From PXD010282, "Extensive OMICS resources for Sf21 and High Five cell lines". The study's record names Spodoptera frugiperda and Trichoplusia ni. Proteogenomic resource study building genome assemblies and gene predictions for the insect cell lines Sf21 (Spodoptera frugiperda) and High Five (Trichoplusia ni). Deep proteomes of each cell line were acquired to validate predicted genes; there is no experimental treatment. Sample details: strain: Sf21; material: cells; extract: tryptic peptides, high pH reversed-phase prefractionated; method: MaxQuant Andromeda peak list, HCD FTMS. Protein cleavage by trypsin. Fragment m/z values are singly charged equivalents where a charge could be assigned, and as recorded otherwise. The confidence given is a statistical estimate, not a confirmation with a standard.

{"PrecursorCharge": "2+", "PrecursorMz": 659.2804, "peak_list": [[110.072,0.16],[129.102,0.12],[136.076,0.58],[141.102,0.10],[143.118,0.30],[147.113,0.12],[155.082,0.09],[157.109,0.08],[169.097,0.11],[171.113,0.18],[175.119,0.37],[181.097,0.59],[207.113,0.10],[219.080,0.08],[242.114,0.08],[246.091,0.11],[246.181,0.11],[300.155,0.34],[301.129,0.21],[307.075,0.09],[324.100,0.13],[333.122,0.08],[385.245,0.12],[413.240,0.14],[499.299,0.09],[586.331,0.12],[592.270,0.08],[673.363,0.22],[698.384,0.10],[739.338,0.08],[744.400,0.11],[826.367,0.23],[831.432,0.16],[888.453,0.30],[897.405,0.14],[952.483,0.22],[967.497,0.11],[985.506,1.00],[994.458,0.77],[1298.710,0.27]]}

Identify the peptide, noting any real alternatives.
YC[Carbamidomethyl]PASFSENSR
Certainty: 0.99

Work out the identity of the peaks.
{"y9": 994.458, "immonium Y": 136.076, "y1": 175.119, "y7": 826.367, "y8": 897.405, "b2": 324.100, "y1-18": 157.109, "y5": 592.270, "y6": 739.338}

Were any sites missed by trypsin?
None.

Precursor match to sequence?
m/z (calc) = 659.2801; error = +0.5 ppm.

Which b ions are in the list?
b2.

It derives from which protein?
DDB1- and CUL4-associated factor 8 isoform X1 (LOC118265407, A0A9R0EB43, Spodoptera frugiperda), residues 471 to 481 (shared; other genes: 1).